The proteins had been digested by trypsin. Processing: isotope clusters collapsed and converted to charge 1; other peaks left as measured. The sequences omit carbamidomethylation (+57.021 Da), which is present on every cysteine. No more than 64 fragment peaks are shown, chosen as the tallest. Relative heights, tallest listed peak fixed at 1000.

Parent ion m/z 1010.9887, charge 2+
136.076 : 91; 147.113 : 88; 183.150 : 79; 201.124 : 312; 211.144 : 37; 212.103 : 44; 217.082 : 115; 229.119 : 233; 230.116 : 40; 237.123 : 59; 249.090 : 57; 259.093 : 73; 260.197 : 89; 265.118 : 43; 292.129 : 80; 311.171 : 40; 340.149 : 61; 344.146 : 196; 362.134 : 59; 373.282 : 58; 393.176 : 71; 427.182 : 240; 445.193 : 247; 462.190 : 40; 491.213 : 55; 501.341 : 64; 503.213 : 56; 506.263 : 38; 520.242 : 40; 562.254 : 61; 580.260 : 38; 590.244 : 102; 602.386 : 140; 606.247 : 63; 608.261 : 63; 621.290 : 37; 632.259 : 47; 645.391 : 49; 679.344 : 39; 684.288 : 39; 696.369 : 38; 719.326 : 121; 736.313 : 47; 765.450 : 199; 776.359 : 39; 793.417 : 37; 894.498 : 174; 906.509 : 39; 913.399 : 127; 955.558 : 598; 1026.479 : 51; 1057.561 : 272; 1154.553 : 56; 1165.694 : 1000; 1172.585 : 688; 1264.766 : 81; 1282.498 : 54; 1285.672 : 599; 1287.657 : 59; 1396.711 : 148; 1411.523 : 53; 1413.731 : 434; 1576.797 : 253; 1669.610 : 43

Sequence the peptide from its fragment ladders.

The neutral mass of the precursor (m/z 1010.9887, 2+) is 2019.963 Da.

Beginning at water plus a proton (19.018), read the y ions from the C-terminus:
y1 147.113: +128.095 = K
y2 260.197: +113.084 = L/I
y3 373.282: +113.085 = L/I
y4 501.341: +128.059 = Q
y5 602.386: +101.045 = T
y6 765.450: +163.064 = Y
y7 894.498: +129.048 = E
y8 1057.561: +163.063 = Y
y9 1172.585: +115.024 = D
y10 1285.672: +113.087 = L/I
y11 1413.731: +128.059 = Q
y12 1576.797: +163.066 = Y
Gap between the last y ion and the whole peptide (MH+): 444.17 = an unread stretch

b series, read from the N-terminus, beginning at a proton (1.007):
b2 229.119: +228.112 = possibly D + L/I, or E + V, or M + P
b3 344.146: +115.027 = D
b4 445.193: +101.047 = T
b5 608.261: +163.068 = Y
b6 736.313: +128.052 = Q

Partial sequence: <228.112>DTYQLDYEYTQLLK. L = Leu or Ile.

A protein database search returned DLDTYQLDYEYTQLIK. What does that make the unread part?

228.112: DL, 228.111 by calculation
The peptide's calculated mass is 2019.968 Da.

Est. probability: 99%
Annotation: Y immonium at 136.076, y1 at 147.113, a2 at 201.124, int TQ-H2O at 212.103, int DT at 217.082, b2 at 229.119, int TQ at 230.116, int TY-CO at 237.123, y2 at 260.197, int TY at 265.118, int YQ at 292.129, b3 at 344.146, y3 at 373.282, int TYQ at 393.176, b4-H2O at 427.182, b4 at 445.193, y4 at 501.341, int TYQL at 506.263, int YQLD at 520.242, a5 at 580.260, b5-H2O at 590.244, y5 at 602.386, b5 at 608.261, b6 at 736.313, y6 at 765.450, y7 at 894.498, y8 at 1057.561, y9 at 1172.585, y10 at 1285.672, y11-NH3 at 1396.711, y11 at 1413.731, y12 at 1576.797